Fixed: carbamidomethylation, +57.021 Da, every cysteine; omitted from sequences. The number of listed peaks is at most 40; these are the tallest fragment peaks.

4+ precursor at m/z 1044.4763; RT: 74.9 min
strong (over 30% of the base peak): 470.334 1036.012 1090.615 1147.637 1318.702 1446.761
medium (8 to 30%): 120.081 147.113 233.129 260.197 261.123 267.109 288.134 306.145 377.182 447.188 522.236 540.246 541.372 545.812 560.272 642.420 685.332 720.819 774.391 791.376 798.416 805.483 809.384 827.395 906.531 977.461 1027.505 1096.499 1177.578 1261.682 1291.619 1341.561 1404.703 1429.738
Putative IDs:
#1 ADPYINVDPGTMSPLEHGEVFVTDDGAETDLDLGHYER (60%)
Assigned peaks:
1096.499	y30+++
120.081	F immonium
447.188	b4
560.272	b5
774.391	y6
Looks chimeric with: ASFAYSTVSDDQSVLLGAGNGPSTYTAPLIK (3+, m/z 1044.19): y1 147.113, y2 260.197, b3 306.145, b4 377.182, y4 470.334, b5 540.246, y5 541.372, y6 642.420, y7 805.483, b8 827.395, y8 906.531, y10 1090.615, y11 1147.637, y12 1261.682, y13 1318.702, y15 1446.761

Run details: The study covers Sulfurospirillum multivorans and Sulfurospirillum cavolei NBRC 109482. The sample was digested using trypsin. Measured on Orbitrap Fusion (HCD).